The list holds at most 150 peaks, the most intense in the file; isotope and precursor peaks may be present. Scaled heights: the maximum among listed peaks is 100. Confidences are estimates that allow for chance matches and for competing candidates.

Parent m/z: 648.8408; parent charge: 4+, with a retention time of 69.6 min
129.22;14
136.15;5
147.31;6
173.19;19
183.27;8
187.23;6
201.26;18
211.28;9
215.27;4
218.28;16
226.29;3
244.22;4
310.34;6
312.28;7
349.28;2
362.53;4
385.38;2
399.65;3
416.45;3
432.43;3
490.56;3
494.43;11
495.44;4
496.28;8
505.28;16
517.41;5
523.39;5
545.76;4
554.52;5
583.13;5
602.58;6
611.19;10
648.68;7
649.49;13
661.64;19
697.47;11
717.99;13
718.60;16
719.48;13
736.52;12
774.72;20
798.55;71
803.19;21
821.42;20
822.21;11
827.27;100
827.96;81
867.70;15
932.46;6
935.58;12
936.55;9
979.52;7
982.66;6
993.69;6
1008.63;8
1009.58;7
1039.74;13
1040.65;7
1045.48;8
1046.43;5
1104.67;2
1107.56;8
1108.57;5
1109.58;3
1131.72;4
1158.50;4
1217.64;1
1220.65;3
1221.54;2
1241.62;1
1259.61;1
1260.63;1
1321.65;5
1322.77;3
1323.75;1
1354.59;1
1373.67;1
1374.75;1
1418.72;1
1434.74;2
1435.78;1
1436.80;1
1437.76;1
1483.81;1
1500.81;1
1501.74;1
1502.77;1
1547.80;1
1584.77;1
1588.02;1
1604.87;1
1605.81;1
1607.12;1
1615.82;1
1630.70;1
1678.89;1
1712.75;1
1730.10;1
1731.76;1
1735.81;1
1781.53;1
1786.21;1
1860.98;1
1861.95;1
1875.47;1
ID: ISADKDTQEGIITIQKELDFEAK 99%
Mods: none
Molecular formula: C113H186N28O41
Monoisotopic mass: 2591.3330 Da
Mass error: +0.4 ppm
Share of listed intensity explained: 59%
Taxon: Mus musculus
Residues whose order the peaks leave open: A3-D4, D6-Q8, K16-D19, F20-E21
Peaks accounted for:
| m/z | ion |
|---|---|
| 827.27 | y22+++ |
| 798.55 | y21+++ or b15-H2O++ |
| 803.19 | y14++ |
| 821.42 | y22-H2O+++ |
| 774.72 | y13++ or y20+++ |
| 661.64 | y11++ |
| 173.19 | a2+ |
| 201.26 | b2+ |
| 218.28 | y2+ |
| 867.70 | y15++ |
| 129.22 | y1-H2O+ |
| 1039.74 | y18++ |
| 717.99 | y12++ |
| 736.52 | y19+++ |
| 494.43 | y4+ |
| 611.19 | y10++ |
| 183.27 | b2-H2O+ |
| 1107.56 | y9+ |
| 1045.48 | b10+ |
| 979.52 | y8+ |
| 147.31 | y1+ |
| 523.39 | b10++ |
| 1108.57 | y9+ 13C |
| 554.52 | y9++ |
| 1046.43 | b10+ 13C |
| 1321.65 | y11+ |
| 244.22 | a3+ |
| 1158.50 | b11+ |
| 495.44 | y4+ 13C |
| 1322.77 | y11+ 13C |
| 490.56 | y8++ |
| 1220.65 | y10+ |
| 1221.54 | y10+ 13C |

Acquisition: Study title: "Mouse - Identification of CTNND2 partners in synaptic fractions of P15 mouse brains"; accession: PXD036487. The sample originates from Mus musculus. The sample: strain: Swiss; material: brain synaptic membrane fraction; time: postnatal day 15. Proteins were digested with trypsin. Mass spectrometer Orbitrap Fusion, fragmentation HCD. Fragment masses are of low resolution, good to about 0.5 m/z.